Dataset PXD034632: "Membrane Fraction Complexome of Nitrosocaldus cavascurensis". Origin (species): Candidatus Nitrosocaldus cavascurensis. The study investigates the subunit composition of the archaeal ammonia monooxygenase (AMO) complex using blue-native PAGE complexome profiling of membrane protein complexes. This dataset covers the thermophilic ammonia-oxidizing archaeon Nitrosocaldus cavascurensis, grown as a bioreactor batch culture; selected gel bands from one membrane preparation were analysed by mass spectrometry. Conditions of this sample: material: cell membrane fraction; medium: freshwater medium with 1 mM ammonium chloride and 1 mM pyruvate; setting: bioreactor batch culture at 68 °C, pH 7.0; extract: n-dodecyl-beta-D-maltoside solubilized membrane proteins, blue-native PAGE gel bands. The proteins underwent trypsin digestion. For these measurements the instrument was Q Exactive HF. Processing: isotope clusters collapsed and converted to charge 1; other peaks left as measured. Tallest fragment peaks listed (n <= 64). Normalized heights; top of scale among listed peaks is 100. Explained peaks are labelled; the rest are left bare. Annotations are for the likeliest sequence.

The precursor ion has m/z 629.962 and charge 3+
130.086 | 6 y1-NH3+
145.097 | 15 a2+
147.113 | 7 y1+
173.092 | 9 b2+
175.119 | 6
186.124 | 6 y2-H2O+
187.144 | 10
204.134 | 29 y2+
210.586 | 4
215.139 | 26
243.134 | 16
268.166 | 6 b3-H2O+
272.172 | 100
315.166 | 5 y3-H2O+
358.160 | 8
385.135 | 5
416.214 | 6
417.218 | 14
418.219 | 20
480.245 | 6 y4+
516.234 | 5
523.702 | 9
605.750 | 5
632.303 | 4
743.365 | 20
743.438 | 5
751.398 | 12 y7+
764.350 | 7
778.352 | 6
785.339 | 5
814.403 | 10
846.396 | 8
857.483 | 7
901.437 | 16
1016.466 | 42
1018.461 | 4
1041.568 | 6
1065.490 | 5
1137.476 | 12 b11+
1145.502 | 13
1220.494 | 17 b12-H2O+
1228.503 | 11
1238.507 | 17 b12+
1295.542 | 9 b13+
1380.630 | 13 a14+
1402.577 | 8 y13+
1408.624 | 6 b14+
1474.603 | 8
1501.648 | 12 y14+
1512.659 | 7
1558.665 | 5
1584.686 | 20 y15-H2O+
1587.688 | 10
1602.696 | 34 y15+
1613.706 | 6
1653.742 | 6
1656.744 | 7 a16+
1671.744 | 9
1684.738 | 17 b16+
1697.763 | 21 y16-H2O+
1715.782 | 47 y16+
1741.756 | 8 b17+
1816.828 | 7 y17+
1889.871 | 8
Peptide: ATLTVNETGPDTGIFEGK plus a potassium ion in place of a proton (+37.956 Da), site not determined
Certainty: fairly confident, 90%
From protein: Putative Surface associated S-layer protein (NCAV_0187, A0A2K5AP30)
Protein's organism: Candidatus Nitrosocaldus
Precursor neutral mass: 1886.864 Da